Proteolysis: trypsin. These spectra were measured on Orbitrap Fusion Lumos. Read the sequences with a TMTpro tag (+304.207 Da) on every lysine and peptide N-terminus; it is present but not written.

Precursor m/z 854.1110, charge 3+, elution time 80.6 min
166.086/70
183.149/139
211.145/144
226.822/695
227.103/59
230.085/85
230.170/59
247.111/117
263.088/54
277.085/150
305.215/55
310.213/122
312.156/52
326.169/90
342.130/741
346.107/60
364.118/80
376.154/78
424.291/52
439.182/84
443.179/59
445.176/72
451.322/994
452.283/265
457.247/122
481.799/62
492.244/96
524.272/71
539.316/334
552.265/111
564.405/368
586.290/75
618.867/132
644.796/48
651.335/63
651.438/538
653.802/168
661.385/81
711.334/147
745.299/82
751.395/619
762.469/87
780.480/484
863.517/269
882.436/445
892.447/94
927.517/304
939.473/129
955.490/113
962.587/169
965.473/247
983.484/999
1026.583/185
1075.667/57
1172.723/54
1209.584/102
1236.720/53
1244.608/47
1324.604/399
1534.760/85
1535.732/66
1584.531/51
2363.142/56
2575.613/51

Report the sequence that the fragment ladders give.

The precursor at m/z 854.1110, charge 3+, has a neutral mass of 2559.311 Da.

Start at 19.018 (water plus a proton) and follow the y series from the C-terminus:
y1 451.322: +432.304 = K(+304.21)
y2 564.405: +113.083 = L/I
y3 651.438: +87.033 = S
y4 780.480: +129.042 = E
y5 927.517: +147.037 = M(+15.99)
y6 1026.583: +99.066 = V
y8 1236.720: +210.137 = maybe L/I + P; order not shown
How far from the last y ion to MH+? 1323.60 = an unread stretch

b series, read from the N-terminus, beginning at a proton (1.007):
b1 452.283: +451.276 = F with the terminal +304.21
b2 539.316: +87.033 = S
b4 751.395: +212.079 = maybe D + P; order not shown
b5 882.436: +131.041 = M
b6 983.484: +101.048 = T
b8 1209.584: +226.100 = maybe E + P; order not shown
b9 1324.604: +115.020 = D

The steps fix FS<gap 212.079>MT<gap 226.100>D<gap 210.137>VM[Oxidation]ESLK, where a mass stands for residues that they leave open. Mass does not tell L from I, so L stands for either.

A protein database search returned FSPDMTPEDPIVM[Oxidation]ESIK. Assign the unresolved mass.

PD weighs 212.080, for the gap of 212.079.
PE weighs 226.095, for the gap of 226.100.
PI weighs 210.137, for the gap of 210.137.
The peptide's calculated mass is 2559.310 Da.

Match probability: 0.99
Peaks accounted for:
183.149  int(PI-CO)
211.145  int(PI)
227.103  int(PE)
247.111  int(VM[Oxidation])
277.085  int(M[Oxidation]E)
305.215  intact tag
310.213  int(PIV)
326.169  int(DPI)
342.130  int(PED)
346.107  int(M[Oxidation]ES-H2O)
364.118  int(M[Oxidation]ES)
376.154  int(VM[Oxidation]E)
424.291  a1
439.182  int(PEDP)
443.179  int(TPED)
445.176  int(PDMT)
451.322  y1
452.283  b1
457.247  int(PIVM[Oxidation])
539.316  b2
552.265  int(PEDPI)
564.405  y2
586.290  int(PIVM[Oxidation]E)
618.867  y8^2
651.335  int(PEDPIV)
651.438  y3
751.395  b4
762.469  y4-H2O
780.480  y4
863.517  y5-CH4SO
882.436  b5
927.517  y5
955.490  a6
962.587  y6-CH4SO
965.473  b6-H2O
983.484  b6
1026.583  y6
1075.667  y7-CH4SO
1172.723  y8-CH4SO
1209.584  b8
1236.720  y8
1324.604  b9